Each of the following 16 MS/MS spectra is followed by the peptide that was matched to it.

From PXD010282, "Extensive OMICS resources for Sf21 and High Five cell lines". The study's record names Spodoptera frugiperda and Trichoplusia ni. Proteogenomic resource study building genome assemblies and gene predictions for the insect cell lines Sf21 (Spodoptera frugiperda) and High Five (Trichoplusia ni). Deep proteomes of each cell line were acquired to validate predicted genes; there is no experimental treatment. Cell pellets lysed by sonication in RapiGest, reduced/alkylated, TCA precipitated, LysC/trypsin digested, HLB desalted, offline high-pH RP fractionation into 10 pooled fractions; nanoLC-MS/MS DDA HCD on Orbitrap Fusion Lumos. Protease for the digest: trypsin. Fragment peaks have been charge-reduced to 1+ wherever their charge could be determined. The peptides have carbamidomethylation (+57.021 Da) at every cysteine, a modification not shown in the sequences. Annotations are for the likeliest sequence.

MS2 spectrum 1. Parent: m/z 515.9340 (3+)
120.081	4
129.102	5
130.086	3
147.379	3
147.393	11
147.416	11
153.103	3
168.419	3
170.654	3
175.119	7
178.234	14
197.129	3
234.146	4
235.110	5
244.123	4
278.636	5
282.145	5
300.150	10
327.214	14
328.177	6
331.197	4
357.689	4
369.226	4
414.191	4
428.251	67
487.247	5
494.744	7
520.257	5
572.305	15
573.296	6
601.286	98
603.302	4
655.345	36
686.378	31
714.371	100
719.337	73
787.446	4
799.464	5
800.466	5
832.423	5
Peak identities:
234.15: y2 +SK
331.20: y3 +P
428.25: y4 +P
572.31: y6 +GS
719.34: y7 +M[+15.9949]
832.42: y8 +I
327.21: b3 +RAV
487.25: b4 +C
244.12: b4^2+
601.29: b5 +N
714.37: b6 +L
357.69: b6^2+
129.10: y1-H2O
130.09: y1-NH3
655.35: y7-CH4SO
573.30: a5
686.38: a6
282.15: internal SPP
First choice: RAVCNLIM[+15.9949]GSPPSK, 99%
Mods: oxidation on M8 | Intensity explained: 79%

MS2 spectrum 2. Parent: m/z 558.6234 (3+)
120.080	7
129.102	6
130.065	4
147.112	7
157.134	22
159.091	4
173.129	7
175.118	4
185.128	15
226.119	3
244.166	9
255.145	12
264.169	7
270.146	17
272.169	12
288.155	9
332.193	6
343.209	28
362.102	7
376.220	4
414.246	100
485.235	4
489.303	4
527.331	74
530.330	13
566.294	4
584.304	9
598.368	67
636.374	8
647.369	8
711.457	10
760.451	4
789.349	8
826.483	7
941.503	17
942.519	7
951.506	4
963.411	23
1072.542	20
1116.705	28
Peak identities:
175.12: y1 +R
272.17: y2 +P
343.21: y3 +A
414.25: y4 +A
527.33: y5 +I
264.17: y5^2+
598.37: y6 +A
711.46: y7 +L
826.48: y8 +D
941.50: y9 +D
1072.54: y10 +M
288.16: b3 +SSI
963.41: b10
255.15: y2-NH3
270.15: b3-H2O
485.24: b6-H2O
584.30: b7-H2O
157.13: internal IA-CO
185.13: internal IA
362.10: internal MDD
First choice: SSIAGSVMDDLAIAAPR, 99%
Mods: none | Intensity explained: 76%

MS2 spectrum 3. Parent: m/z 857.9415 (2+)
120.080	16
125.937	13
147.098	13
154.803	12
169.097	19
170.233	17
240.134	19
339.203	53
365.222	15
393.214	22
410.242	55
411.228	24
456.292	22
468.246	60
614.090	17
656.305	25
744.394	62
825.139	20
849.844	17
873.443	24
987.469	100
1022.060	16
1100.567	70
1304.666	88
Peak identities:
456.29: y4
744.39: y7 +SNS
873.44: y8 +E
987.47: y9 +N
1100.57: y10 +L
1304.67: y12 +GF
411.23: b4
468.25: b5 +G
393.21: b4-H2O
169.10: internal PA
120.08: immonium F
First choice: [-17.0265]-QLSVGFLNESNSPAIR, 90%
Mods: cyclisation to pyroglutamate on the N-terminus | Intensity explained: 64%

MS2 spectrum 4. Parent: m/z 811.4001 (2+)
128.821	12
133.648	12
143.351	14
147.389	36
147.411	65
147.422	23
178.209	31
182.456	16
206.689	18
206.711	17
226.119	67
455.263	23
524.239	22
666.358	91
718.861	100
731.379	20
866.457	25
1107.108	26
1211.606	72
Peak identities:
455.26: y4
666.36: y6 +PN
1211.61: y12
718.86: y14^2+ +PQ
226.12: internal PQ
First choice: NAPQSSGNSLPNPNPK, 90%
Mods: none | Intensity explained: 51%

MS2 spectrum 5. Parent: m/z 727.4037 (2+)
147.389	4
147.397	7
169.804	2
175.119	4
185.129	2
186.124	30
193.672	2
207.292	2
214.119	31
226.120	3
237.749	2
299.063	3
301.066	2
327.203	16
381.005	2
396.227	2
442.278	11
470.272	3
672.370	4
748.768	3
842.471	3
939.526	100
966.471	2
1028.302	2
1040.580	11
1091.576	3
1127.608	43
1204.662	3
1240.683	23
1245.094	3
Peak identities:
175.12: y1 +R
442.28: y4 +PAV
672.37: y6 +TE
842.47: y8 +GI
939.53: y9 +P
470.27: y9^2+
1040.58: y10 +T
1127.61: y11 +S
1240.68: y12 +L
214.12: b2 +NV
327.20: b3 +L
396.23: b4-H2O
1091.58: b11-H2O
186.12: a2
First choice: NVLSTPGITEPAVR, 99%
Mods: none | Intensity explained: 87%

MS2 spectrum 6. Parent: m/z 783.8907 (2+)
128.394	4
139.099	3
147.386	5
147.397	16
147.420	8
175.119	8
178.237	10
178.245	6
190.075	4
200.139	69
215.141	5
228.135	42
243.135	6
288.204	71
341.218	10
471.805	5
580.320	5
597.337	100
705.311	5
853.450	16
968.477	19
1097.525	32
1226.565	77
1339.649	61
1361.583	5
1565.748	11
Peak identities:
175.12: y1 +R
288.20: y2 +I
597.34: y5 +PPD
853.45: y7 +QQ
968.48: y8 +D
1097.53: y9 +E
1226.57: y10 +E
1339.65: y11 +I
228.14: b2 +NI
341.22: b3 +I
200.14: a2
215.14: internal IE-CO
243.14: internal IE
First choice: NIIEEDQQPPDIR, 99%
Mods: none | Intensity explained: 86%

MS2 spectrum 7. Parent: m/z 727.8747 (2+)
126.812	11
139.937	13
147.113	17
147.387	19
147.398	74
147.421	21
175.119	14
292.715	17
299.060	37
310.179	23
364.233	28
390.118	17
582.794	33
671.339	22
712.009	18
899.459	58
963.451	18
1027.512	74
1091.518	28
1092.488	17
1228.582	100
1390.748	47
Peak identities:
175.12: y1 +R
963.45: y8
1091.52: y9 +Q
1228.58: y10 +H
671.34: y11^2+ +L
364.23: b3 +LLH
899.46: y8-CH4SO
1027.51: y9-CH4SO
First choice: LLHQM[+15.9949]QELEAAR, 90%
Mods: oxidation on M5 | Intensity explained: 49%

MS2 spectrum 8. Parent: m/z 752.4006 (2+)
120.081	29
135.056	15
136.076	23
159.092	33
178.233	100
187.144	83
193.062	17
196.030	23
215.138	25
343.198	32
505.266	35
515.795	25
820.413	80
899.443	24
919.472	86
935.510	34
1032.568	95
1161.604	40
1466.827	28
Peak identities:
505.27: y4
820.41: y7 +DSL
919.47: y8 +V
1032.57: y9 +L
1161.60: y10 +E
215.14: b2 +TL
343.20: b3 +Q
187.14: a2
First choice: TLQELVDSLTEQK, 99%
Mods: none | Intensity explained: 58%

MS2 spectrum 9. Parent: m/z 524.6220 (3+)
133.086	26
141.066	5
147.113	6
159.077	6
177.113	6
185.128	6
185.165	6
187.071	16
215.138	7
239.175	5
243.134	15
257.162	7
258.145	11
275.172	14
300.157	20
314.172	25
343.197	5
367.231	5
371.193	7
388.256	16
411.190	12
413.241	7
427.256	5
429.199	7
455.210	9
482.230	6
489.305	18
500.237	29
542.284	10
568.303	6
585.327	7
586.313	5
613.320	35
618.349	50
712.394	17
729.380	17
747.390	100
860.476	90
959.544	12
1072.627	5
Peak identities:
147.11: y1 +K
275.17: y2 +Q
388.26: y3 +L
489.31: y4 +T
618.35: y5 +E
747.39: y6 +E
860.48: y7 +L
959.54: y8 +V
1072.63: y9 +L
187.07: b2 +AD
300.16: b3 +L
371.19: b4 +A
500.24: b5 +E
613.32: b6 +L
712.39: b7 +V
257.16: y2-H2O
258.15: y2-NH3
729.38: y6-H2O
482.23: b5-H2O
159.08: a2
343.20: a4
585.33: a6
185.13: internal LA
215.14: internal TL
243.13: internal EL
314.17: internal LAE
413.24: internal AELV
427.26: internal LAEL
429.20: internal DLAE
First choice: ADLAELVLEETLQK, 99%
Mods: none | Intensity explained: 85%

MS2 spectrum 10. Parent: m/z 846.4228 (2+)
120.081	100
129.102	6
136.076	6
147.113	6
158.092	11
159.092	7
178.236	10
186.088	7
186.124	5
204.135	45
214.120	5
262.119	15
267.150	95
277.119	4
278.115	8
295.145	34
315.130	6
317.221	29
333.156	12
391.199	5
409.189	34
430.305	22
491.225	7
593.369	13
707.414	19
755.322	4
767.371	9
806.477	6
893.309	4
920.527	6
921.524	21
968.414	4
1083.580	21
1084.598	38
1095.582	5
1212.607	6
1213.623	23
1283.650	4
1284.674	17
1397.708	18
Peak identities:
147.11: y1 +K
204.14: y2 +G
317.22: y3 +I
430.31: y4 +L
593.37: y5 +Y
707.41: y6 +N
806.48: y7 +V
920.53: y8 +N
1083.58: y9 +Y
1212.61: y10 +E
1283.65: y11 +A
1397.71: y12 +N
295.15: b2 +FF
409.19: b3 +N
129.10: y1-H2O
186.12: y2-H2O
968.41: b8-NH3
267.15: a2
158.09: internal NA-CO
186.09: internal NA
214.12: internal NV
262.12: internal FN
278.12: internal YN
315.13: internal NAE
333.16: internal FNA
391.20: internal NYL
491.23: internal YNVN
120.08: immonium F
136.08: immonium Y
First choice: FFNAEYNVNYLIGK, 99%
Mods: none | Intensity explained: 80%

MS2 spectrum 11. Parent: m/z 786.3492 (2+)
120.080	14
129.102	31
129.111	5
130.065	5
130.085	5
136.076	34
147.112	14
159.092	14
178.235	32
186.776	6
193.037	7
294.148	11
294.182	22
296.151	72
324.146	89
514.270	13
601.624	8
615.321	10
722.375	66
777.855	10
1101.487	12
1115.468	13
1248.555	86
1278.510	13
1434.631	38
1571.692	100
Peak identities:
147.11: y1 +K
294.18: y2 +F
514.27: y4 +GY
615.32: y5 +T
1101.49: y9
1248.56: y10 +F
1434.63: y11 +W
324.15: b2 +HW
1115.47: b9
1278.51: b10 +Y
129.10: y1-H2O
130.09: y1-NH3
296.15: a2
1571.69: p
120.08: immonium F
136.08: immonium Y
159.09: immonium W
First choice: HWFNNEETGYFK, 99%
Mods: none | Intensity explained: 80%

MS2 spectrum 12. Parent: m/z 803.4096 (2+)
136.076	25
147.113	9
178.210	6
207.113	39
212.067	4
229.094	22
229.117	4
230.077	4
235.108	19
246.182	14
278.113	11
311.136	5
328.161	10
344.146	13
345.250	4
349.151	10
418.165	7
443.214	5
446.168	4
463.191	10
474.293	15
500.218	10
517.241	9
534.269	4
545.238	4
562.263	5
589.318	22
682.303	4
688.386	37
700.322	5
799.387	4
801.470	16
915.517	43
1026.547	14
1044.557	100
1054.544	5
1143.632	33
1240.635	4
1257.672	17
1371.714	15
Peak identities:
147.11: y1 +K
246.18: y2 +V
345.25: y3 +V
474.29: y4 +E
589.32: y5 +D
688.39: y6 +V
801.47: y7 +I
915.52: y8 +N
1044.56: y9 +E
1143.63: y10 +V
1257.67: y11 +N
1371.71: y12 +N
235.11: b2 +AY
349.15: b3 +N
463.19: b4 +N
562.26: b5 +V
1026.55: y9-H2O
1240.64: y11-NH3
446.17: b4-NH3
545.24: b5-NH3
207.11: a2
534.27: a5
229.09: internal NN
229.12: internal VE
278.11: internal YN
328.16: internal NNV
344.15: internal VDE
443.21: internal VDEV
136.08: immonium Y
First choice: AYNNVENIVDEVVK, 99%
Mods: none | Intensity explained: 90%

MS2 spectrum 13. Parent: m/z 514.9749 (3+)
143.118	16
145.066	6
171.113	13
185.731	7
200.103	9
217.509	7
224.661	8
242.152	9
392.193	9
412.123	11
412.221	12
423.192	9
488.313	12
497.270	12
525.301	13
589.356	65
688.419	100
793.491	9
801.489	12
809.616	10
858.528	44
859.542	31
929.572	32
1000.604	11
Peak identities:
488.31: y4
589.36: y5 +T
688.42: y6 +V
858.53: y8 +GL
929.57: y9 +A
1000.60: y10 +A
171.11: b2 +VA
412.22: b5-H2O
525.30: b6-H2O
143.12: a2
200.10: internal AAG
242.15: internal AGL
First choice: VAGTTIAAGLVTDILK, 90%
Mods: none | Intensity explained: 72%

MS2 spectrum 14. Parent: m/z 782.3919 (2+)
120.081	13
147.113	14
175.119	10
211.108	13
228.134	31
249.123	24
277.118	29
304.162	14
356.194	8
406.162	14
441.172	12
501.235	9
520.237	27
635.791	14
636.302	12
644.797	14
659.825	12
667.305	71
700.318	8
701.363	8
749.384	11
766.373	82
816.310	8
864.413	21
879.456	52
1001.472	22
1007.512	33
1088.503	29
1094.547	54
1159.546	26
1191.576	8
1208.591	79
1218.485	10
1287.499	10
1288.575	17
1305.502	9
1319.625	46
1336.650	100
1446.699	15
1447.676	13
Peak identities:
175.12: y1 +R
304.16: y2 +E
520.24: y4 +SE
667.31: y5 +F
766.37: y6 +V
879.46: y7 +I
1007.51: y8 +Q
1094.55: y9 +S
1208.59: y10 +N
1336.65: y11 +Q
228.13: b2 +VQ
356.19: b3 +Q
1319.63: y11-NH3
659.83: y11-H2O^2+
1446.70: y12-H2O
1447.68: y12-NH3
211.11: b2-NH3
120.08: immonium F
First choice: VQQNSQIVFSEER, 99%
Mods: none | Intensity explained: 67%

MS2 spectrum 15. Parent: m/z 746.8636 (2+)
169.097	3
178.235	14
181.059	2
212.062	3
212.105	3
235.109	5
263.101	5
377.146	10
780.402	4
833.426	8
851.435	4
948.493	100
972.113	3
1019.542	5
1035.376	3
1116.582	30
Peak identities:
780.40: y7
851.44: y8 +A
948.49: y9 +P
1116.58: y11 +PA
263.10: b2 +DF
377.15: b3 +N
833.43: y8-H2O
235.11: a2
169.10: internal PA
212.11: internal NP
First choice: DFNPAPAGERPPQP, 90%
Mods: none | Intensity explained: 85%

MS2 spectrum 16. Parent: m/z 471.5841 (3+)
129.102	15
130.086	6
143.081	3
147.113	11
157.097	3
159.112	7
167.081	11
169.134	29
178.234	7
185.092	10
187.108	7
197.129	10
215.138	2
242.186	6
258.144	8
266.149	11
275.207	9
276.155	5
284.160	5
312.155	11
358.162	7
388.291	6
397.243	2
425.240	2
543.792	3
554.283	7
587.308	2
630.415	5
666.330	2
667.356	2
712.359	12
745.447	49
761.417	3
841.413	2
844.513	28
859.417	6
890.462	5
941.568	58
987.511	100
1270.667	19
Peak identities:
147.11: y1 +K
276.16: y2 +E
761.42: y6
890.46: y7 +E
987.51: y8 +P
543.79: y9^2+ +V
587.31: y10^2+ +S
1270.67: y11 +P
143.08: b2 +AA
129.10: y1-H2O
130.09: y1-NH3
258.14: y2-H2O
266.15: internal PSV-H2O
284.16: internal PSV
712.36: internal PETIRD
First choice: AAPSVPETIRDEK, 99%
Mods: none | Intensity explained: 42%